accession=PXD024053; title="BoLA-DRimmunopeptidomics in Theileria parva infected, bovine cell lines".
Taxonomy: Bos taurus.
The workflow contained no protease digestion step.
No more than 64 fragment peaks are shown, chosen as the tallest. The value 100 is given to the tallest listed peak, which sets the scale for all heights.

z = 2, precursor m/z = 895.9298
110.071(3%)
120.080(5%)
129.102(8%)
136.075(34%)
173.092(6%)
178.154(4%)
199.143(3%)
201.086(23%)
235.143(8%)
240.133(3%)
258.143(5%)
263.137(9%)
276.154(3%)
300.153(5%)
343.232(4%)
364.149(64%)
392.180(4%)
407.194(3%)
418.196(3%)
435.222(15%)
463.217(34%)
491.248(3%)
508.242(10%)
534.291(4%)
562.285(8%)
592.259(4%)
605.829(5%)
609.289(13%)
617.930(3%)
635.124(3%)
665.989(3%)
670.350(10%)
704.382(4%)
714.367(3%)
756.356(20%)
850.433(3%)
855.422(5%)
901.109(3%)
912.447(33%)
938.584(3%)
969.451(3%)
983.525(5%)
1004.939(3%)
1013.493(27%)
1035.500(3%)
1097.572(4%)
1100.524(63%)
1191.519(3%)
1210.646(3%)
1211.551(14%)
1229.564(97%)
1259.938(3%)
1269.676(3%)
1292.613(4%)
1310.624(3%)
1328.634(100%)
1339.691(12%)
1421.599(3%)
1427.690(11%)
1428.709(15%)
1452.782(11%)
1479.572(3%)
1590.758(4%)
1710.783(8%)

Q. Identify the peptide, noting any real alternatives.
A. AEYVVESTGVFTTMEK
Reliability: secure, 99%

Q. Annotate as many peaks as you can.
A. 120.080 [imm(F)], 129.102 [y_1-H2O], 136.075 [imm(Y)], 173.092 [a_2], 199.143 [internal VV], 201.086 [b_2], 235.143 [internal YV-CO], 258.143 [y_2-H2O], 263.137 [internal YV], 276.154 [y_2], 364.149 [b_3], 392.180 [internal EYV], 407.194 [y_3], 435.222 [a_4], 463.217 [b_4], 491.248 [internal EYVV], 508.242 [y_4], 534.291 [a_5], 562.285 [b_5], 592.259 [y_5-NH3], 609.289 [y_5], 756.356 [y_6], 855.422 [y_7], 912.447 [y_8], 1013.493 [y_9], 1035.500 [b_10], 1100.524 [y_10], 1211.551 [y_11-H2O], 1229.564 [y_11], 1310.624 [y_12-H2O], 1328.634 [y_12], 1427.690 [y_13], 1590.758 [y_14]
Looks chimeric with: SEAAINRQINLELYAS, 2+, precursor 896.47. Ions: 983.525 [b_9], 1097.572 [b_10], 1210.646 [b_11], 1339.691 [b_12], 1452.782 [b_13]